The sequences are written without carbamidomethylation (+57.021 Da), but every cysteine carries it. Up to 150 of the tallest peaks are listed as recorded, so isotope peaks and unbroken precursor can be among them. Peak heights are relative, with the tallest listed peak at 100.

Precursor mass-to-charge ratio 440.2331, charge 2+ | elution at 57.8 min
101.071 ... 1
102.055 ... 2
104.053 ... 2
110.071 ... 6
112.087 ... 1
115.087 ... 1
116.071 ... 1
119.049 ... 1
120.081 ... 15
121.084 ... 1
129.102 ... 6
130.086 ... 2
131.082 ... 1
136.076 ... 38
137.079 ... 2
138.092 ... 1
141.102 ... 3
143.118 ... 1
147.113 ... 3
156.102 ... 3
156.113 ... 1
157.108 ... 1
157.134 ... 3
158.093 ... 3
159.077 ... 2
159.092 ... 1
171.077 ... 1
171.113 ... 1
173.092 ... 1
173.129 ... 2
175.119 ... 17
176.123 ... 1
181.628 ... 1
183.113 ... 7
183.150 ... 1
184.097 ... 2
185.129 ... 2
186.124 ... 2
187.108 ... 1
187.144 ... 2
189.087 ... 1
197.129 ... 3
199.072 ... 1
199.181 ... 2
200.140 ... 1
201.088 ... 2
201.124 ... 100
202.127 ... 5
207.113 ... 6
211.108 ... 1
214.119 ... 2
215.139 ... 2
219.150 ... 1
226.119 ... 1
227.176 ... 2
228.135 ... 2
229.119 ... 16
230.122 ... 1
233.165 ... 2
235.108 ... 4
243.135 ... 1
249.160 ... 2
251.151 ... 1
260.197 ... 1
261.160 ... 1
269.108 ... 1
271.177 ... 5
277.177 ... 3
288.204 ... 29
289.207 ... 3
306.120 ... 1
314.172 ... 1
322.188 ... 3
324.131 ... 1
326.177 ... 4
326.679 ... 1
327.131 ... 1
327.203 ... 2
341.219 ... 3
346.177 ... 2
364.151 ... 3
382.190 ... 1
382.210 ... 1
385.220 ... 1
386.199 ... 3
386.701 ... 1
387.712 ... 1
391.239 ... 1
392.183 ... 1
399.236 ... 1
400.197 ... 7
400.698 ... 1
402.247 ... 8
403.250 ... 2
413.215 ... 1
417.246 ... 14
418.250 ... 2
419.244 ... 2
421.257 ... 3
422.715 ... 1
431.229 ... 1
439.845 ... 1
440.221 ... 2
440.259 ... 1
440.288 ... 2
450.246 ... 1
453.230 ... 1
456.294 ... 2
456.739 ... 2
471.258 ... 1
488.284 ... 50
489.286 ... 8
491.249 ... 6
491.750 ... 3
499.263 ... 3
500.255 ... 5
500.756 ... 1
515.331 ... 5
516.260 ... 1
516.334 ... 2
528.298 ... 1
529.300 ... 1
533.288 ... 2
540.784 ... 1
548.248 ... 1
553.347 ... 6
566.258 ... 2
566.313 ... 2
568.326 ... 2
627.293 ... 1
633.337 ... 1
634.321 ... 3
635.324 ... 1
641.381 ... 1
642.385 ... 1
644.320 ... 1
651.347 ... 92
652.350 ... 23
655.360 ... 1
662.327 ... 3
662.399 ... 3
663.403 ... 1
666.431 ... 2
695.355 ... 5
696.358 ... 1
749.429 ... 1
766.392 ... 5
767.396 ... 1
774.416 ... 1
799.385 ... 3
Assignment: DLYAELR (prob. 99%)
Formula: C39H62N10O13 | Monoisotopic mass: 878.4498 Da | Error: +2.1 ppm | Intensity explained: 65% | Order taken from the database: D1-L2
Labelled peaks: imm(E) at 102.055, imm(R-NH3) at 112.087, imm(Y) at 136.076, imm(Y)+i at 137.079, y1-H2O at 157.108, y1-NH3 at 158.093, int AE-CO at 173.092, y1 at 175.119, y1+i at 176.123, int AE at 201.088, a2 at 201.124, a2+i at 202.127, int YA-CO at 207.113, b2-H2O at 211.108, int EL-CO at 215.139, b2 at 229.119, b2+i at 230.122, int YA at 235.108, int EL at 243.135, y2-NH3 at 271.177, y2 at 288.204, y2+i at 289.207, int AEL at 314.172, y5^2 at 326.177, y5^2+i at 326.679, int YAE at 364.151, b3 at 392.183, y3-H2O at 399.236, y3 at 417.246, y3+i at 418.250, prec-H2O^2 at 431.229, y4-NH3 at 471.258, y4 at 488.284, y4+i at 489.286, y5-H2O at 633.337, y5-NH3 at 634.321, y5-NH3+i at 635.324, y5 at 651.347, y5+i at 652.350

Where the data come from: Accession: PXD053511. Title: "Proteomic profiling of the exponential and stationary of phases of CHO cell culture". The biological source of the sample is Cricetulus griseus. Experimental condition: strain: CHO-K1GS (non-antibody producing); material: cell pellet; medium: CD FortiCHO with 4 mM L-glutamine; treatment: cycloheximide before harvest; dose: 100 µg/ml for 5 min; time: 96 h (exponential phase). The digestion used trypsin. Fragment spectra were generated by HCD and measured on Orbitrap Eclipse.